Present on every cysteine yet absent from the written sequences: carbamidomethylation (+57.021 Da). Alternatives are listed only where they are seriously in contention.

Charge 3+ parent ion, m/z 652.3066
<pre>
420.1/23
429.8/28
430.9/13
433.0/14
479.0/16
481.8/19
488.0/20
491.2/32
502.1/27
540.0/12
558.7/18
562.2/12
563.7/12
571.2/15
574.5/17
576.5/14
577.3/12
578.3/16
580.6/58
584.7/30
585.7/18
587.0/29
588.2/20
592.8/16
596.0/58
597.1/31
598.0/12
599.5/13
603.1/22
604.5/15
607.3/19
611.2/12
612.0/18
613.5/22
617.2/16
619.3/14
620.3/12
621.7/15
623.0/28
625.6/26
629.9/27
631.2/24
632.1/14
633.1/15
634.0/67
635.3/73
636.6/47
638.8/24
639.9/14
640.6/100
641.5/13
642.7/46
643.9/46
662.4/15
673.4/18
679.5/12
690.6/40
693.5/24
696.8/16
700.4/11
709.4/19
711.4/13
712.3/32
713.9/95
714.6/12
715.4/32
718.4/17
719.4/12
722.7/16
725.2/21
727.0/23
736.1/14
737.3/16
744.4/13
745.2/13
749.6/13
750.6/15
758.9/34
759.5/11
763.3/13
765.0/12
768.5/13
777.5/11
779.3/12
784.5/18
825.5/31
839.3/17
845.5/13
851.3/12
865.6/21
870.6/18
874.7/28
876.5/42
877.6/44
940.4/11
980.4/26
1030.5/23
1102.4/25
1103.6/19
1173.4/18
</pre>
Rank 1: EYQVENIVDTLCANMR - 90%
Modified residues: only the fixed ones
Chemical formula: C81H131N23O29S2
Mass error: +2.8 ppm
Share of listed intensity explained: 11%
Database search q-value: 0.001
Observed mass: 1953.898 Da
Residues the ladder does not order: E1-V4, E5-N6, T10-C12, M15-R16
Labelled peaks: y3 at 420.1, y4 at 491.2, b11-18^2 at 643.9, y12^2 at 718.4, b6 at 763.3, b14^2 at 825.5, y7 at 865.6, b7 at 876.5, y8 at 980.4

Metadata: Digestion of the proteins employed trypsin. Which fragmentation method? CID. The fragment scans are low resolution (about ±0.5 m/z).